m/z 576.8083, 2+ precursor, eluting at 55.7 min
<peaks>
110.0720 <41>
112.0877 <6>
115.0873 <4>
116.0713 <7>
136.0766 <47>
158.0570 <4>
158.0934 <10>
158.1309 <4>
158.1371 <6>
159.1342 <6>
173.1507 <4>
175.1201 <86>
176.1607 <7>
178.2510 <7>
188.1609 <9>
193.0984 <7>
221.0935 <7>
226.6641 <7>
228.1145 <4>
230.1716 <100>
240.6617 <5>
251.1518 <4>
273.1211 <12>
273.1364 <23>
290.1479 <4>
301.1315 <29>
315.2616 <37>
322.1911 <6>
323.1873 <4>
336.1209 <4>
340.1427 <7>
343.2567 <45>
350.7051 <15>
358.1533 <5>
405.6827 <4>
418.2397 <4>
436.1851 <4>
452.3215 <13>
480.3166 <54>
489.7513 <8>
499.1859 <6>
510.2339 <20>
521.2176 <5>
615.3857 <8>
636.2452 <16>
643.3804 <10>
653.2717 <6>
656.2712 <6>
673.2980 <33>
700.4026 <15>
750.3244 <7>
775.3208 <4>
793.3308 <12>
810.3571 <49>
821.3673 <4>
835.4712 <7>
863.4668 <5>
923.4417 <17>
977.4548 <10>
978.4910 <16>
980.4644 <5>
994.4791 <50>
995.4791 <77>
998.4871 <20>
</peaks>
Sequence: [TMT6plex]-IHYGYDR
Est. probability: 0.99
Mods: a TMT 6/10/11-plex tag on the N-terminus
Chemical formula: C50[13C]4H78N13[15N]O14
Calculated mass: 1151.5926 Da
Matched intensity: 71%
Backbone bonds with an ion: 6 of 6
Protein's organism: Desulfitobacterium hafniense
Cleavage: one end was not made by the enzyme
Order taken from the database: none
Ions assigned: imm(H) at 110.0720, imm(R-NH3) at 112.0877, imm(Y) at 136.0766, y1-NH3 at 158.0934, y1 at 175.1201, YG-CO internal at 193.0984, YG internal at 221.0935, whole tag at 230.1716, y2-NH3 at 273.1211, HY-CO internal at 273.1364, y2 at 290.1479, HY internal at 301.1315, a1 at 315.2616, GYD internal at 336.1209, b1 at 343.2567, b4²⁺ at 350.7051, HYG internal at 358.1533, y6²⁺ at 405.6827, y3-NH3 at 436.1851, a2 at 452.3215, b2 at 480.3166, b6²⁺ at 489.7513, YGYD internal at 499.1859, y4 at 510.2339, HYGY internal at 521.2176, a3 at 615.3857, b3 at 643.3804, y5-NH3 at 656.2712, y5 at 673.2980, b4 at 700.4026, y6-NH3 at 793.3308, y6 at 810.3571, a5 at 835.4712, b5 at 863.4668, b6 at 978.4910

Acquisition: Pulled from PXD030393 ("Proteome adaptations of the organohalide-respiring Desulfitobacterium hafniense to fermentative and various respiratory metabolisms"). The biological material was derived from Desulfitobacterium hafniense DCB-2. Experimental condition: strain: DCB-2; material: cells; extract: OFF-Gel peptide fraction; fraction: 09. Proteolytic enzyme: trypsin. Instrument: Orbitrap Fusion Lumos; fragmentation: HCD.